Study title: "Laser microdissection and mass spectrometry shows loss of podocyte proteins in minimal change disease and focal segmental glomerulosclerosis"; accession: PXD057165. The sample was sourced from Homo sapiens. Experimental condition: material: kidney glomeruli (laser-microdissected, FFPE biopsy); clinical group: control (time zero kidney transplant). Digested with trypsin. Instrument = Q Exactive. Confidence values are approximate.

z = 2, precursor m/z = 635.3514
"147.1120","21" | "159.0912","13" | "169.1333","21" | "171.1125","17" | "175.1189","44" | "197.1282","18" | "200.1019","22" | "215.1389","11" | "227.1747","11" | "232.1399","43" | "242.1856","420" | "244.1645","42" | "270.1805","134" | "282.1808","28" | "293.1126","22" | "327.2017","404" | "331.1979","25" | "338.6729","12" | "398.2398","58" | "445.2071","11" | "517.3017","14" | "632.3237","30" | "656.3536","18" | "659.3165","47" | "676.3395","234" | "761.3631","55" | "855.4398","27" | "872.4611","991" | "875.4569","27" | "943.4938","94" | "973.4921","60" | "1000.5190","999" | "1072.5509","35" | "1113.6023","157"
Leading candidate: [Carbamidomethyl]-VLGAPVPAFEGR (prob. 85%)
Formula: C58H92N16O16; Error: +0.4 ppm; Intensity explained: 90%; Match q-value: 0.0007; Protein match: Agrin (AGRN, O00468); Residues: 1369-1380; Measured neutral mass: 1268.688 Da; Stretches of unproven order: P5-V6, P7-E10
Ions assigned: [(169.1333, "int. PV-CO"), (171.1125, "int. LG"), (175.1189, "y1"), (197.1282, "int. PV"), (232.1399, "y2"), (242.1856, "a2"), (270.1805, "b2"), (327.2017, "b3"), (338.6729, "y6(2+)"), (398.2398, "b4"), (445.2071, "int. PAFE"), (659.3165, "y6-NH3"), (676.3395, "y6"), (855.4398, "y8-NH3"), (872.4611, "y8"), (943.4938, "y9"), (1000.5190, "y10"), (1113.6023, "y11")]